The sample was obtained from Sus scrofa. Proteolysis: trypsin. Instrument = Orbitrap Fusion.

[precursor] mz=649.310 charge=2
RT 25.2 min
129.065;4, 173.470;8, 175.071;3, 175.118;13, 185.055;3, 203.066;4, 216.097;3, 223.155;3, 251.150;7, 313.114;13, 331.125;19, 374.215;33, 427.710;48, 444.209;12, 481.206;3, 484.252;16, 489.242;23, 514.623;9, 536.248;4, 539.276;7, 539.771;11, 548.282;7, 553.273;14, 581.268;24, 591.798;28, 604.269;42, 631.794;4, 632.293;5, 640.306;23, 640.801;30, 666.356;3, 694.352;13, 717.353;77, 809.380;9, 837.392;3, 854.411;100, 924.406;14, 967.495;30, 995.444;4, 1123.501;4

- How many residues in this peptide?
  The peptide has 11 residues.

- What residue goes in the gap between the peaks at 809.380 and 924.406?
  The peaks are 115.026 apart, matching aspartate (D) with residue mass 115.027.

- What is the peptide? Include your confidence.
  DSQLHLDDAQR
Probability correct: 0.99

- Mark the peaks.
  y1 +R 175.118
y3 +AQ 374.215
y4 +D 489.242
y5 +D 604.269
y6 +L 717.353
y7 +H 854.411
y7++ 427.710
y8 +L 967.495
y8++ 484.252
y9++ +Q 548.282
y10++ +S 591.798
b2 +DS 203.066
b3 +Q 331.125
b4 +L 444.209
b5 +H 581.268
b6 +L 694.352
b7 +D 809.380
b8 +D 924.406
b9 +A 995.444
b10 +Q 1123.501
y7-NH3 837.392
y9-H2O++ 539.276
y9-NH3++ 539.771
b2-H2O 185.055
b3-H2O 313.114
a2 175.071
a5 553.273
a6 666.356
precursor-H2O++ 640.306
precursor-NH3++ 640.801
internal-SQ 216.097
internal-LH-CO 223.155
internal-LH 251.150
internal-HLDD 481.206